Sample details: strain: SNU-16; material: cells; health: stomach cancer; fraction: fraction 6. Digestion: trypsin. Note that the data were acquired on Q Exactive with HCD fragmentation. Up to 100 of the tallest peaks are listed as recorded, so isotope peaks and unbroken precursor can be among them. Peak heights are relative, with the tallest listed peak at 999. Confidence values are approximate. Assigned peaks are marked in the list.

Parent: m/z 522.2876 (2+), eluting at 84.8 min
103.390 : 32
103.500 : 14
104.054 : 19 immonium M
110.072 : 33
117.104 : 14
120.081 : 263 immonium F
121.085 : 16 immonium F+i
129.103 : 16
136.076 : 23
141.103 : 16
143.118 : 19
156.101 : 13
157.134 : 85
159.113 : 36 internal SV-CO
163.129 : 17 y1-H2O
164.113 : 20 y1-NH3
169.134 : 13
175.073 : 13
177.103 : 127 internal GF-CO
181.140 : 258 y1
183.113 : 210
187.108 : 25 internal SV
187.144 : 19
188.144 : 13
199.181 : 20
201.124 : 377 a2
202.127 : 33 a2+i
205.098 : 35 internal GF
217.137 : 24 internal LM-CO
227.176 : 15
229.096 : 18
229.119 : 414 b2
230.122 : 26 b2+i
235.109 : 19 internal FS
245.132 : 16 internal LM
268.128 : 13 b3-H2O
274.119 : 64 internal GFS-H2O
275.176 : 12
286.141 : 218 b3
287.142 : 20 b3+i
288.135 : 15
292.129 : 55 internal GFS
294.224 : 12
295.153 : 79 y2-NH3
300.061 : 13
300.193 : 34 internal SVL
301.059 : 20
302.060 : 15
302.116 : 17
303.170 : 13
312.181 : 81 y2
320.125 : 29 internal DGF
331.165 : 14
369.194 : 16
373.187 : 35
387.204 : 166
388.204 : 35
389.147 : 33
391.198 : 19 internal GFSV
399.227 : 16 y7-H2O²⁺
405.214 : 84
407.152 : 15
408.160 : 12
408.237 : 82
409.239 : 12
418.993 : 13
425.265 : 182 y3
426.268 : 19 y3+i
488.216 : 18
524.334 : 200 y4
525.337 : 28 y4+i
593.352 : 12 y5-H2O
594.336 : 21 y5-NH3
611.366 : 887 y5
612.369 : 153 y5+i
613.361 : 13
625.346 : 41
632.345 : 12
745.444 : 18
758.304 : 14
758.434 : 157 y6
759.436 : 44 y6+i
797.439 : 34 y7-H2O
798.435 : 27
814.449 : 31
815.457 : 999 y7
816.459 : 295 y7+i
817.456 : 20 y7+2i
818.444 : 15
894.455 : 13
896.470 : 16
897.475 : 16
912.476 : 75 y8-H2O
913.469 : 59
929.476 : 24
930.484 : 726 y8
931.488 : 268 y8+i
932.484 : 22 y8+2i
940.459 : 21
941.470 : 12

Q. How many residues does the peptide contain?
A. Number of residues: 9.

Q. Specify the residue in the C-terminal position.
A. R (arginine).

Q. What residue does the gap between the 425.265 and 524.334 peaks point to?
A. The residue matching the gap of 99.069 is valine (V), residue mass 99.068.

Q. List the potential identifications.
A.
- LDGFSVLMR(+6.02) (99%)

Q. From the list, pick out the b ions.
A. b2 and b3.

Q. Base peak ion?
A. The peak at m/z 815.457 is assigned to y7, which represents the last 7 residues (GFSVLMR), charge 1+.